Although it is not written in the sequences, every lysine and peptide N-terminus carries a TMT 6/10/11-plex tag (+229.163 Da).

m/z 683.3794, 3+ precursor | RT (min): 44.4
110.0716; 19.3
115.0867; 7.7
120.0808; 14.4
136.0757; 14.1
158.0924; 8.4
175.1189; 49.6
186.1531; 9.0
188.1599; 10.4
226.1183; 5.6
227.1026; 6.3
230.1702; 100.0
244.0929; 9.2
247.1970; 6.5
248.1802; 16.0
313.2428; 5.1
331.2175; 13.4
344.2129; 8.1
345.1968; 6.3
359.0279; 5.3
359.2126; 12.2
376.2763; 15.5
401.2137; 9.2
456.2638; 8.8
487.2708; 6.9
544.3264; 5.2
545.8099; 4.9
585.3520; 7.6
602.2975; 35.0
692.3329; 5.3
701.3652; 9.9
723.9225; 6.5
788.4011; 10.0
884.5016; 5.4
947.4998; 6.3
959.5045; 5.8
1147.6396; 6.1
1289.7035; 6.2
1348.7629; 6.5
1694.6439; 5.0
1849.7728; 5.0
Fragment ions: whole tag 230.17 | y1+ 175.12 | b3+ 602.30 | imm. F 120.08 | a1+ 331.22 | b1+ 359.21 | b5+ 788.40 | b4+ 701.37 | y3+ 401.21 | y1-NH3+ 158.09 | b2+ 487.27 | y11++ 723.92 | y8+ 1147.64 | y7++ 545.81
Candidate: EQDVSLGANKFPER, 99%
Formula: C84[13C]8H148N22[15N]2O28
Theoretical neutral mass: 2047.1104 Da
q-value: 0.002
Order not fixed by the main ion series: A8-F11, P12-E13

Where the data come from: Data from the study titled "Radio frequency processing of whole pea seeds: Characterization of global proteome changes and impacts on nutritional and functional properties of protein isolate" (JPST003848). The sample was taken from Lathyrus oleraceus subsp. oleraceus. Yellow pea seeds were treated with radio frequency processing and the protein isolate was analysed by TMT-labelled global proteomics. Runs are fractions of two TMT plexes; the mixed conditions are labelled within each run. The sample: material: seed protein isolate. Proteolysis: trypsin. Instrument: Q Exactive; fragmentation: HCD.